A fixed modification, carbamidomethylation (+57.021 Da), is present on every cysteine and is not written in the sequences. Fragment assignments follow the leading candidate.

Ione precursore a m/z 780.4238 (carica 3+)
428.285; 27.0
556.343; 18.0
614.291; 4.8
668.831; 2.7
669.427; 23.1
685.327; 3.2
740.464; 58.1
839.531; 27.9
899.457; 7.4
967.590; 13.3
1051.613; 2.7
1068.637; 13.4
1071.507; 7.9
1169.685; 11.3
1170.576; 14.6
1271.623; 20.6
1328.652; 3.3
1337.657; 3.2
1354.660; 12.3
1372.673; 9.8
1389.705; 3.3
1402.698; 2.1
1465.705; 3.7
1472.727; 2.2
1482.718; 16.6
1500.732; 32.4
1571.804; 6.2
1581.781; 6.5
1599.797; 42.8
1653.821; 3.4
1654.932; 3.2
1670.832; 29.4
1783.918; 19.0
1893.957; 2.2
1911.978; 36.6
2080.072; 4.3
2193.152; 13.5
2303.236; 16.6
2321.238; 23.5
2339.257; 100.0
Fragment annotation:
428.285,y4
556.343,y5 +Q
669.427,y6 +L
740.464,y7 +A
839.531,y8 +V
967.590,y9 +Q
1068.637,y10 +T
1169.685,y11 +T
1654.932,y15
614.291,b5
685.327,b6 +A
899.457,b7 +K[+86.0368]
1071.507,b9 +GD
1170.576,b10 +V
1271.623,b11 +T
1372.673,b12 +T
1500.732,b13 +Q
1599.797,b14 +V
1670.832,b15 +A
1783.918,b16 +L
1911.978,b17 +Q
2080.072,b19 +PA
2193.152,b20 +L
1051.613,y10-NH3
1354.660,b12-H2O
1482.718,b13-H2O
1581.781,b14-H2O
1653.821,b15-NH3
1893.957,b17-H2O
1472.727,a13
1571.804,a14
2339.257,p
Proposed peptides:
* YHEALAK[+86.0368]GDVTTQVALQPALK (prob. 90%)
Modifications: hydroxyisobutyrylation on K7
Molecular formula: C105H171N27O33
Theoretical neutral mass: 2338.2533 Da
Matched intensity: 91%
Bond coverage: 14 of 20
From protein: Superoxide dismutase [Mn], mitochondrial (Sod2, P09671)
Location: 69-89
Taxon: Mus musculus
Neutral mass: 2338.250 Da
Residues the ladder does not order: Y1-L5, G8-D9, P18-A19

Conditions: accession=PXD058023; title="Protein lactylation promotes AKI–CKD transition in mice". Material from Mus musculus was analysed. Experimental condition: material: kidney. Enzyme: trypsin. The peptides were measured on timsTOF Pro. Processing: isotope clusters collapsed and converted to charge 1; other peaks left as measured.